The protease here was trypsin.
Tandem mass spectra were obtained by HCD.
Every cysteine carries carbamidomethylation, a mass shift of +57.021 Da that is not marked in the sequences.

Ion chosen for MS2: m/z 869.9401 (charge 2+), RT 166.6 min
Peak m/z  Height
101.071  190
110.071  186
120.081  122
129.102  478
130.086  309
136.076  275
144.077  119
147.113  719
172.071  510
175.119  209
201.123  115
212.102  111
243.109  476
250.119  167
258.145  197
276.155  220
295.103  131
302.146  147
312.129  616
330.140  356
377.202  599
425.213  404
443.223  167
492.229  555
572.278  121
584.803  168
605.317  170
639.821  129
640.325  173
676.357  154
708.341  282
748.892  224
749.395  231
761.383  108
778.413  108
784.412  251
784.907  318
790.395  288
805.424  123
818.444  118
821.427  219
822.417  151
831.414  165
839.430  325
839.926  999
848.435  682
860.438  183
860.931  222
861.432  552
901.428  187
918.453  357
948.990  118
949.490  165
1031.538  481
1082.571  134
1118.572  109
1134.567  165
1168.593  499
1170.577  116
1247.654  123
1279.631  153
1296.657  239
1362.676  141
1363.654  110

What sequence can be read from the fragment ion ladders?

The precursor m/z of 869.9401 at charge 2+ translates to a neutral mass of 1737.866 Da.

Reading the y ions from the C-terminus, with water plus a proton (19.018) as the start:
y1 147.113: +128.095 = K
y2 276.155: +129.042 = E
y3 377.202: +101.047 = T
y4 492.229: +115.027 = D
y5 605.317: +113.088 = L/I
y6 676.357: +71.040 = A
y7 790.395: +114.038 = N
y8 918.453: +128.058 = Q
y9 1031.538: +113.085 = L/I
y10 1168.593: +137.055 = H
y11 1296.657: +128.064 = Q
Subtracting the last y ion from MH+: 442.22 = a gap that this step does not resolve

b ions read from the N-terminal end; the starting point is a proton (1.007):
b 172.071: +171.064 = a gap that fits G + N (order open)
b 243.109: +71.038 = A
b 330.140: +87.031 = S
b 443.223: +113.083 = L/I
b 708.341: +265.118 = a gap that fits H + Q (order open)
b 821.427: +113.086 = L/I
b 949.490: +128.063 = Q
b 1134.567: +185.077 = a gap that fits A + N, or G + Q (order open)
b 1247.654: +113.087 = L/I
b 1362.676: +115.022 = D
Taking water and the last b ion from MH+ leaves 358.19 = a gap that this step does not resolve

Reading, N- to C-terminus: {171.064}ASLQHLQNALDTEK (unresolved stretches are given as masses). Any L could be I.

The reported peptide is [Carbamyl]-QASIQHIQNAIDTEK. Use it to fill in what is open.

171.064 Da is [Carbamyl]-Q, whose residues add up to 171.064.
The whole peptide comes to 1737.865 Da, against 1737.866 measured.

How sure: high
Peak labels: {"147.113": "y1", "312.129": "b3-H2O", "377.202": "y3", "492.229": "y4", "861.432": "parent-NH3^2", "172.071": "b1", "1168.593": "y10", "1031.538": "y9", "129.102": "y1-H2O", "243.109": "b2", "425.213": "b4-H2O", "918.453": "y8", "330.140": "b3", "784.907": "y14^2 isotope", "130.086": "y1-NH3", "790.395": "y7", "708.341": "b6", "784.412": "y14^2", "1296.657": "y11", "749.395": "y13^2 isotope", "748.892": "y13^2", "860.931": "parent-H2O^2", "276.155": "y2", "821.427": "b7", "258.145": "y2-H2O", "101.071": "imm(Q)", "901.428": "y8-NH3", "110.071": "imm(H)", "640.325": "y11-NH3^2", "605.317": "y5", "584.803": "y10^2", "443.223": "b4", "1134.567": "b10", "949.490": "b8", "676.357": "y6", "1279.631": "y11-NH3", "302.146": "a3", "1362.676": "b12", "639.821": "y11-H2O^2", "1247.654": "b11", "144.077": "a1", "201.123": "SI internal"}